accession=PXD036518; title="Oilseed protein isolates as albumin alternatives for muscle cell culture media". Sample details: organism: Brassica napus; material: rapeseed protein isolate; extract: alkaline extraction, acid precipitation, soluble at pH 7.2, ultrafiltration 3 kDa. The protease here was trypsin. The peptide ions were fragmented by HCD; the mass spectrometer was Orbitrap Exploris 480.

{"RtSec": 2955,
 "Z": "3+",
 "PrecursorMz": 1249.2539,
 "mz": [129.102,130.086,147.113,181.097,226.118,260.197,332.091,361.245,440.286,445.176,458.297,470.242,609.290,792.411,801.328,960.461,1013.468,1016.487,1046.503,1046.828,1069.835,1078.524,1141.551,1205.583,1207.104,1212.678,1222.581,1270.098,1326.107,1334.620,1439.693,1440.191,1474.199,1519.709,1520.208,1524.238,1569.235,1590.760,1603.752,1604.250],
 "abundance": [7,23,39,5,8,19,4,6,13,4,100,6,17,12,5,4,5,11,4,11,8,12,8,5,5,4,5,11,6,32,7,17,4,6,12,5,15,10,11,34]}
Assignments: y1 (147.113) | y2 (260.197) | y3 (361.245) | y4 (458.297) | y5 (609.290) | y9 (1078.524) | b2 (226.118) | b7 (792.411) | b11 (1212.678) | b17(2+) (1016.487) | b19(2+) (1141.551) | b20(2+) (1205.583) | b21(2+) (1270.098) | b22(2+) (1334.620) | b24(2+) (1439.693) | b25(2+) (1519.709) | b26(2+) (1569.235) | y1-H2O (129.102) | y1-NH3 (130.086) | y4-H2O (440.286) | b22-NH3(2+) (1326.107) | internal PLC(+57.02)V (470.242) | b24(2+) M+1 (1440.191) | b25(2+) M+1 (1520.208)
Top candidate: PQGPQQRPPLLQQC(+57.02)C(+57.02)NELHQEEPLC(+57.02)VC(+47.98)PTLK, probability 0.90
Theoretical neutral mass: 3744.7481 Da
Precursor error: -2.2 ppm
Share of listed intensity explained: 76%
Neutral mass: 3744.740 Da